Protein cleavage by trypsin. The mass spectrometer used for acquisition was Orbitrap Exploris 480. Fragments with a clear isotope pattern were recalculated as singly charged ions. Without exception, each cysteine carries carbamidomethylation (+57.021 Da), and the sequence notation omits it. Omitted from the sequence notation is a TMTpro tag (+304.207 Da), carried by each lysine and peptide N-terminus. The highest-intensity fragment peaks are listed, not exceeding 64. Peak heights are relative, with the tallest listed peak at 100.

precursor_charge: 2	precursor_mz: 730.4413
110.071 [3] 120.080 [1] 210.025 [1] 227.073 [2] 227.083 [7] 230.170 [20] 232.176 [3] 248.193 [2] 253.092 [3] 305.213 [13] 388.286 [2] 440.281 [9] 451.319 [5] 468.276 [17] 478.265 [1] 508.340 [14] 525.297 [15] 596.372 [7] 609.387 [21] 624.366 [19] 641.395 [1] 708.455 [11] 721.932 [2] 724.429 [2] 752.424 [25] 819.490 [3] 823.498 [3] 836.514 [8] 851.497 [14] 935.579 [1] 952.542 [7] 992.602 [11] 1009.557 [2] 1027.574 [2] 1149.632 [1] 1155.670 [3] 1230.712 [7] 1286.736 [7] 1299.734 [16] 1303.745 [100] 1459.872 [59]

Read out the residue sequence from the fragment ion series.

The precursor at m/z 730.4413, charge 2+, has a neutral mass of 1458.868 Da.

Series: y; read from: C-terminus; start: water plus a proton (19.018):
y1 451.319: +432.301 = K(+304.21)
y2 508.340: +57.021 = G
y3 609.387: +101.047 = T
y4 708.455: +99.068 = V
y5 836.514: +128.059 = Q
y6 935.579: +99.065 = V
y7 992.602: +57.023 = G
Difference between MH+ and the last y ion: 467.27 = Y with the terminal +304.21

From the N-terminus, the b series, with one proton (1.007) as its origin:
b1 468.276: +467.269 = Y with the terminal +304.21
b2 525.297: +57.021 = G
b3 624.366: +99.069 = V
b4 752.424: +128.058 = Q
b5 851.497: +99.073 = V
b6 952.542: +101.045 = T
b7 1009.557: +57.015 = G
Difference between MH+ less water and the last b ion: 432.31 = K(+304.21)

With a calculated mass of 1458.869 Da, YGVQVTGK is the matched peptide.

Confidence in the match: 99%
Explained peaks: cleaved tag (305.213) | a1 (440.281) | y1 (451.319) | b1 (468.276) | y2 (508.340) | b2 (525.297) | a3 (596.372) | y3 (609.387) | b3 (624.366) | y4 (708.455) | precursor-17^2 (721.932) | a4 (724.429) | b4 (752.424) | y5-17 (819.490) | a5 (823.498) | y5 (836.514) | b5 (851.497) | y6 (935.579) | b6 (952.542) | y7 (992.602) | b7 (1009.557) | precursor (1459.872)